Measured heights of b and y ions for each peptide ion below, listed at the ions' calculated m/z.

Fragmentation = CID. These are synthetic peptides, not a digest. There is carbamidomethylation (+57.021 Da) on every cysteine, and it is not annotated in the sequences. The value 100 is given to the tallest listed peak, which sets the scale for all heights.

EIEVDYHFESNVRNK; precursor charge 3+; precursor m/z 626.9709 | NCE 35
> mz=209.132 ab=1 ann=y3^2
> mz=243.134 ab=2 ann=b2
> mz=261.156 ab=1 ann=y2
> mz=315.688 ab=1 ann=y5^2
> mz=359.204 ab=11 ann=y6^2
> mz=372.177 ab=1 ann=b3
> mz=417.257 ab=1 ann=y3
> mz=423.725 ab=1 ann=y7^2
> mz=443.701 ab=1 ann=b7^2
> mz=471.245 ab=1 ann=b4
> mz=497.259 ab=8 ann=y8^2
> mz=516.325 ab=1 ann=y4
> mz=517.235 ab=1 ann=b8^2
> mz=565.789 ab=15 ann=y9^2
> mz=581.756 ab=1 ann=b9^2
> mz=586.272 ab=2 ann=b5
> mz=630.368 ab=1 ann=y5
> mz=647.320 ab=30 ann=y10^2
> mz=682.294 ab=1 ann=b11^2
> mz=704.834 ab=100 ann=y11^2
> mz=717.400 ab=1 ann=y6
> mz=749.335 ab=1 ann=b6
> mz=754.368 ab=59 ann=y12^2
> mz=809.878 ab=7 ann=b13^2
> mz=818.889 ab=32 ann=y13^2
> mz=846.443 ab=1 ann=y7
> mz=866.900 ab=4 ann=b14^2
> mz=875.431 ab=1 ann=y14^2
> mz=886.394 ab=1 ann=b7
> mz=993.511 ab=1 ann=y8
> mz=1033.463 ab=1 ann=b8
> mz=1130.570 ab=1 ann=y9
> mz=1162.505 ab=1 ann=b9
> mz=1249.537 ab=1 ann=b10

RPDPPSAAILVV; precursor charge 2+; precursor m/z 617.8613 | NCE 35
> mz=217.155 ab=3 ann=y2
> mz=254.161 ab=1 ann=b2
> mz=330.239 ab=2 ann=y3
> mz=361.185 ab=1 ann=b7^2
> mz=369.188 ab=3 ann=b3
> mz=396.704 ab=1 ann=b8^2
> mz=443.323 ab=1 ann=y4
> mz=453.246 ab=15 ann=b9^2
> mz=466.241 ab=1 ann=b4
> mz=509.788 ab=82 ann=b10^2
> mz=514.360 ab=1 ann=y5
> mz=559.322 ab=100 ann=b11^2
> mz=585.397 ab=1 ann=y6
> mz=650.326 ab=1 ann=b6
> mz=672.429 ab=1 ann=y7
> mz=721.363 ab=1 ann=b7
> mz=769.482 ab=1 ann=y8
> mz=792.400 ab=2 ann=b8
> mz=866.535 ab=3 ann=y9
> mz=905.484 ab=8 ann=b9
> mz=981.562 ab=1 ann=y10
> mz=1018.568 ab=11 ann=b10
> mz=1117.636 ab=1 ann=b11

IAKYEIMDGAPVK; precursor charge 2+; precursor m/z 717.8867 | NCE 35
> mz=246.181 ab=1 ann=y2
> mz=313.223 ab=7 ann=b3
> mz=343.234 ab=23 ann=y3
> mz=359.184 ab=1 ann=y7^2
> mz=414.271 ab=3 ann=y4
> mz=425.231 ab=2 ann=b7^2
> mz=471.293 ab=38 ann=y5
> mz=476.287 ab=22 ann=b4
> mz=480.247 ab=1 ann=y9^2
> mz=511.255 ab=2 ann=b9^2
> mz=561.779 ab=2 ann=y10^2
> mz=586.320 ab=18 ann=y6
> mz=595.300 ab=3 ann=b11^2
> mz=605.329 ab=16 ann=b5
> mz=625.826 ab=100 ann=y11^2
> mz=644.834 ab=7 ann=b12^2
> mz=661.345 ab=22 ann=y12^2
> mz=718.413 ab=1 ann=b6
> mz=830.444 ab=26 ann=y8
> mz=849.454 ab=10 ann=b7
> mz=959.487 ab=47 ann=y9
> mz=964.481 ab=24 ann=b8
> mz=1021.502 ab=3 ann=b9
> mz=1092.539 ab=27 ann=b10
> mz=1122.550 ab=75 ann=y10
> mz=1189.592 ab=1 ann=b11
> mz=1250.645 ab=4 ann=y11
> mz=1288.661 ab=12 ann=b12
> mz=1321.682 ab=1 ann=y12

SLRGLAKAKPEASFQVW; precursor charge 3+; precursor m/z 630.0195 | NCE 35
> mz=201.123 ab=1 ann=b2
> mz=205.097 ab=5 ann=y1
> mz=264.169 ab=1 ann=b5^2
> mz=304.166 ab=5 ann=y2
> mz=357.224 ab=1 ann=b3
> mz=363.735 ab=1 ann=b7^2
> mz=399.253 ab=1 ann=b8^2
> mz=414.246 ab=1 ann=b4
> mz=432.224 ab=1 ann=y3
> mz=463.301 ab=4 ann=b9^2
> mz=527.330 ab=2 ann=b5
> mz=576.348 ab=3 ann=b11^2
> mz=579.293 ab=1 ann=y4
> mz=581.798 ab=1 ann=y10^2
> mz=598.367 ab=3 ann=b6
> mz=611.867 ab=7 ann=b12^2
> mz=655.383 ab=1 ann=b13^2
> mz=666.325 ab=1 ann=y5
> mz=681.364 ab=1 ann=y12^2
> mz=726.462 ab=1 ann=b7
> mz=728.917 ab=5 ann=b14^2
> mz=737.362 ab=1 ann=y6
> mz=737.906 ab=1 ann=y13^2
> mz=766.417 ab=1 ann=y14^2
> mz=792.946 ab=30 ann=b15^2
> mz=797.499 ab=1 ann=b8
> mz=842.481 ab=100 ann=b16^2
> mz=844.468 ab=2 ann=y15^2
> mz=866.404 ab=1 ann=y7
> mz=925.594 ab=1 ann=b9
> mz=963.457 ab=1 ann=y8
> mz=1022.647 ab=1 ann=b10
> mz=1091.552 ab=1 ann=y9
> mz=1151.690 ab=1 ann=b11
> mz=1162.589 ab=1 ann=y10
> mz=1290.684 ab=1 ann=y11
> mz=1361.721 ab=1 ann=y12
> mz=1456.827 ab=1 ann=b14

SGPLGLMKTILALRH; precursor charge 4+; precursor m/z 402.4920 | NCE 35
> mz=145.061 ab=3 ann=b2
> mz=156.077 ab=2 ann=y1
> mz=166.105 ab=1 ann=y4^3
> mz=203.799 ab=1 ann=y5^3
> mz=213.135 ab=1 ann=y3^2
> mz=242.114 ab=1 ann=b3
> mz=275.176 ab=1 ann=y7^3
> mz=305.195 ab=1 ann=y5^2
> mz=312.178 ab=1 ann=y2
> mz=317.875 ab=1 ann=y8^3
> mz=355.198 ab=1 ann=b4
> mz=361.555 ab=2 ann=y9^3
> mz=361.737 ab=2 ann=y6^2
> mz=392.723 ab=1 ann=b8^2
> mz=412.219 ab=1 ann=b5
> mz=412.261 ab=1 ann=y7^2
> mz=418.257 ab=3 ann=y11^3
> mz=425.262 ab=2 ann=y3
> mz=443.247 ab=1 ann=b9^2
> mz=455.951 ab=5 ann=y12^3
> mz=476.309 ab=1 ann=y8^2
> mz=484.630 ab=1 ann=b14^3
> mz=488.302 ab=100 ann=y13^3
> mz=496.299 ab=3 ann=y4
> mz=499.789 ab=1 ann=b10^2
> mz=507.310 ab=18 ann=y14^3
> mz=525.303 ab=1 ann=b6
> mz=541.829 ab=1 ann=y9^2
> mz=556.331 ab=1 ann=b11^2
> mz=598.371 ab=1 ann=y10^2
> mz=609.383 ab=1 ann=y5
> mz=626.882 ab=5 ann=y11^2
> mz=648.391 ab=1 ann=b13^2
> mz=656.344 ab=1 ann=b7
> mz=683.424 ab=2 ann=y12^2
> mz=722.467 ab=1 ann=y6
> mz=726.442 ab=1 ann=b14^2
> mz=731.950 ab=1 ann=y13^2
> mz=760.461 ab=1 ann=y14^2
> mz=784.439 ab=1 ann=b8
> mz=823.515 ab=1 ann=y7
> mz=885.486 ab=1 ann=b9
> mz=998.570 ab=1 ann=b10

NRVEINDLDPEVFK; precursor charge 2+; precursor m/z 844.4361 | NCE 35
> mz=271.151 ab=1 ann=b2
> mz=294.181 ab=5 ann=y2
> mz=370.220 ab=1 ann=b3
> mz=393.250 ab=6 ann=y3
> mz=424.232 ab=1 ann=y7^2
> mz=477.754 ab=1 ann=b8^2
> mz=499.262 ab=3 ann=b4
> mz=522.292 ab=1 ann=y4
> mz=535.267 ab=1 ann=b9^2
> mz=583.794 ab=1 ann=b10^2
> mz=595.309 ab=1 ann=y10^2
> mz=612.346 ab=2 ann=b5
> mz=619.345 ab=84 ann=y5
> mz=648.315 ab=2 ann=b11^2
> mz=697.849 ab=3 ann=b12^2
> mz=709.364 ab=1 ann=y12^2
> mz=726.389 ab=2 ann=b6
> mz=734.372 ab=2 ann=y6
> mz=771.383 ab=2 ann=b13^2
> mz=787.415 ab=1 ann=y13^2
> mz=841.416 ab=1 ann=b7
> mz=847.456 ab=1 ann=y7
> mz=954.500 ab=4 ann=b8
> mz=962.483 ab=1 ann=y8
> mz=1069.527 ab=100 ann=b9
> mz=1076.526 ab=1 ann=y9
> mz=1166.580 ab=1 ann=b10
> mz=1189.610 ab=2 ann=y10
> mz=1295.623 ab=5 ann=b11
> mz=1318.652 ab=1 ann=y11
> mz=1394.691 ab=7 ann=b12
> mz=1417.721 ab=1 ann=y12
> mz=1541.759 ab=2 ann=b13

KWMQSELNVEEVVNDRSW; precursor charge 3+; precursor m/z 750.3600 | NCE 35
> mz=282.132 ab=2 ann=y4^2
> mz=292.129 ab=12 ann=y2
> mz=315.182 ab=5 ann=b2
> mz=331.160 ab=1 ann=b5^2
> mz=339.154 ab=1 ann=y5^2
> mz=388.688 ab=2 ann=y6^2
> mz=438.222 ab=3 ann=y7^2
> mz=446.222 ab=5 ann=b3
> mz=448.230 ab=13 ann=y3
> mz=452.223 ab=3 ann=b7^2
> mz=509.245 ab=6 ann=b8^2
> mz=558.779 ab=8 ann=b9^2
> mz=563.257 ab=24 ann=y4
> mz=567.265 ab=8 ann=y9^2
> mz=574.281 ab=7 ann=b4
> mz=616.799 ab=10 ann=y10^2
> mz=623.300 ab=22 ann=b10^2
> mz=661.313 ab=15 ann=b5
> mz=673.820 ab=29 ann=y11^2
> mz=677.300 ab=95 ann=y5
> mz=687.822 ab=57 ann=b11^2
> mz=730.362 ab=17 ann=y12^2
> mz=737.356 ab=70 ann=b12^2
> mz=776.369 ab=61 ann=y6
> mz=786.890 ab=64 ann=b13^2
> mz=790.355 ab=9 ann=b6
> mz=838.400 ab=6 ann=y14^2
> mz=843.911 ab=13 ann=b14^2
> mz=875.437 ab=21 ann=y7
> mz=901.425 ab=19 ann=b15^2
> mz=902.429 ab=12 ann=y15^2
> mz=903.439 ab=15 ann=b7
> mz=967.949 ab=4 ann=y16^2
> mz=979.475 ab=85 ann=b16^2
> mz=1004.480 ab=27 ann=y8
> mz=1017.482 ab=6 ann=b8
> mz=1022.991 ab=100 ann=b17^2
> mz=1060.989 ab=32 ann=y17^2
> mz=1116.551 ab=10 ann=b9
> mz=1133.522 ab=9 ann=y9
> mz=1232.591 ab=1 ann=y10
> mz=1245.593 ab=3 ann=b10
> mz=1346.634 ab=4 ann=y11
> mz=1374.636 ab=3 ann=b11
> mz=1473.704 ab=2 ann=b12

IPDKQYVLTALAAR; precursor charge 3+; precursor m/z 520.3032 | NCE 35
> mz=175.119 ab=4 ann=y1
> mz=211.144 ab=3 ann=b2
> mz=246.156 ab=13 ann=y2
> mz=251.161 ab=1 ann=y5^2
> mz=301.685 ab=16 ann=y6^2
> mz=317.193 ab=50 ann=y3
> mz=326.171 ab=2 ann=b3
> mz=358.227 ab=14 ann=y7^2
> mz=373.198 ab=3 ann=b6^2
> mz=407.761 ab=4 ann=y8^2
> mz=422.732 ab=57 ann=b7^2
> mz=430.277 ab=90 ann=y4
> mz=454.266 ab=4 ann=b4
> mz=479.274 ab=81 ann=b8^2
> mz=489.293 ab=1 ann=y9^2
> mz=501.314 ab=80 ann=y5
> mz=553.322 ab=1 ann=y10^2
> mz=565.316 ab=69 ann=b10^2
> mz=582.325 ab=3 ann=b5
> mz=602.362 ab=100 ann=y6
> mz=617.369 ab=3 ann=y11^2
> mz=621.858 ab=40 ann=b11^2
> mz=657.377 ab=19 ann=b12^2
> mz=674.883 ab=19 ann=y12^2
> mz=692.895 ab=2 ann=b13^2
> mz=715.446 ab=59 ann=y7
> mz=723.409 ab=57 ann=y13^2
> mz=745.388 ab=7 ann=b6
> mz=814.515 ab=3 ann=y8
> mz=844.456 ab=26 ann=b7
> mz=957.540 ab=14 ann=b8
> mz=1058.588 ab=1 ann=b9
> mz=1105.636 ab=1 ann=y10
> mz=1129.625 ab=1 ann=b10

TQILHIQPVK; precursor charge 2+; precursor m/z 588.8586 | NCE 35
> mz=230.114 ab=28 ann=b2
> mz=246.181 ab=2 ann=y2
> mz=297.174 ab=1 ann=b5^2
> mz=343.198 ab=59 ann=b3
> mz=343.234 ab=59 ann=y3
> mz=361.221 ab=6 ann=y6^2
> mz=417.745 ab=4 ann=b7^2
> mz=417.763 ab=4 ann=y7^2
> mz=456.282 ab=6 ann=b4
> mz=466.272 ab=7 ann=b8^2
> mz=471.293 ab=10 ann=y4
> mz=474.305 ab=14 ann=y8^2
> mz=515.806 ab=4 ann=b9^2
> mz=538.335 ab=4 ann=y9^2
> mz=584.377 ab=1 ann=y5
> mz=593.341 ab=4 ann=b5
> mz=706.425 ab=22 ann=b6
> mz=721.436 ab=53 ann=y6
> mz=834.483 ab=100 ann=b7
> mz=834.520 ab=100 ann=y7
> mz=931.536 ab=2 ann=b8
> mz=947.604 ab=47 ann=y8
> mz=1030.604 ab=19 ann=b9
> mz=1075.662 ab=1 ann=y9

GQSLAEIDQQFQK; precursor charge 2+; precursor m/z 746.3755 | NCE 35
> mz=273.119 ab=4 ann=b3
> mz=275.171 ab=5 ann=y2
> mz=386.203 ab=9 ann=b4
> mz=422.240 ab=35 ann=y3
> mz=457.241 ab=12 ann=b5
> mz=518.259 ab=3 ann=y8^2
> mz=550.298 ab=29 ann=y4
> mz=553.777 ab=6 ann=y9^2
> mz=586.283 ab=23 ann=b6
> mz=610.320 ab=14 ann=y10^2
> mz=653.836 ab=32 ann=y11^2
> mz=678.357 ab=41 ann=y5
> mz=699.367 ab=46 ann=b7
> mz=793.384 ab=100 ann=y6
> mz=814.394 ab=26 ann=b8
> mz=906.468 ab=80 ann=y7
> mz=942.453 ab=26 ann=b9
> mz=1035.510 ab=95 ann=y8
> mz=1070.511 ab=32 ann=b10
> mz=1106.548 ab=100 ann=y9
> mz=1217.580 ab=20 ann=b11
> mz=1219.632 ab=19 ann=y10
> mz=1306.664 ab=18 ann=y11
> mz=1345.638 ab=35 ann=b12
> mz=1434.722 ab=1 ann=y12